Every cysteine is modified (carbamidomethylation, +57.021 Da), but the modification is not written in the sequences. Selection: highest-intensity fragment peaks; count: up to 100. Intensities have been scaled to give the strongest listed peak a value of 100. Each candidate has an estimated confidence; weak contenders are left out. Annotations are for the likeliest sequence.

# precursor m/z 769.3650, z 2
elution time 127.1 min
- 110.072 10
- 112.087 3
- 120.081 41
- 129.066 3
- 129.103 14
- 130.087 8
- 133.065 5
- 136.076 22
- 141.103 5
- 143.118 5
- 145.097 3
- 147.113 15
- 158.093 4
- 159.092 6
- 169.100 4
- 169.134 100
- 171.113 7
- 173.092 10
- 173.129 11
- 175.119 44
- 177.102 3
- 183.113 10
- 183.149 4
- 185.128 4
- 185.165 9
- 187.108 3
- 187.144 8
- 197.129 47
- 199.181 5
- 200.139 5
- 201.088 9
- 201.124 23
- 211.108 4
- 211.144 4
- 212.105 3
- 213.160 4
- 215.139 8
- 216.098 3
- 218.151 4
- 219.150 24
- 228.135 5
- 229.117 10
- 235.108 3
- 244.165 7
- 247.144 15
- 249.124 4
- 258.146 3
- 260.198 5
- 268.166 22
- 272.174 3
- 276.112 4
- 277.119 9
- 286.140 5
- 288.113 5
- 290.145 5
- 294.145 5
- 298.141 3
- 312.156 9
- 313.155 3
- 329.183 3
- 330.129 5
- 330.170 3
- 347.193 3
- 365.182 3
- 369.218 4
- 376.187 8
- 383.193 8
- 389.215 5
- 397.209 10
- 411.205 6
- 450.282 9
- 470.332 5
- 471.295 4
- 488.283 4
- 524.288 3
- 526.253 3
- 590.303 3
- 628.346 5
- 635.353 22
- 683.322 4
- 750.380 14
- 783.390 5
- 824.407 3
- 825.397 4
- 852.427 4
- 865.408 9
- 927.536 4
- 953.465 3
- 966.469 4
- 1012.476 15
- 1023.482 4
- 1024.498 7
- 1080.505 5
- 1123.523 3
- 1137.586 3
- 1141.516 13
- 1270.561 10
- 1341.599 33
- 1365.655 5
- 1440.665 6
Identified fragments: 175.119 = y1; 290.145 = y2; 389.215 = y3; 488.283 = y4; 635.353 = y5; 750.380 = y6; 865.408 = y7; 1012.476 = y8; 1141.516 = y9; 1270.561 = y10; 1341.599 = y11; 1440.665 = y12; 197.129 = b2; 268.166 = b3; 397.209 = b4; 526.253 = b5; 158.093 = y1-NH3; 169.134 = a2; 143.118 = VA-CO internal; 171.113 = VA internal; 173.092 = AE-CO internal; 201.088 = AE internal; 219.150 = FV-CO internal; 247.144 = FV internal; 249.124 = EF-CO internal; 277.119 = EF internal; 330.129 = AEE internal; 112.087 = imm. R-NH3; 120.081 = imm. F
Best match: PVAEEFDDFVVDR 0.99
Elemental formula: C69H100N16O24 | Theoretical neutral mass: 1536.7096 Da | Bonds covered: 12 of 12 | Taxon: Caenorhabditis elegans

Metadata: Organisms in this study: Caenorhabditis elegans and Homo sapiens. Proteins were proteolysed with trypsin. Note that the data were acquired on Q Exactive HF with HCD fragmentation.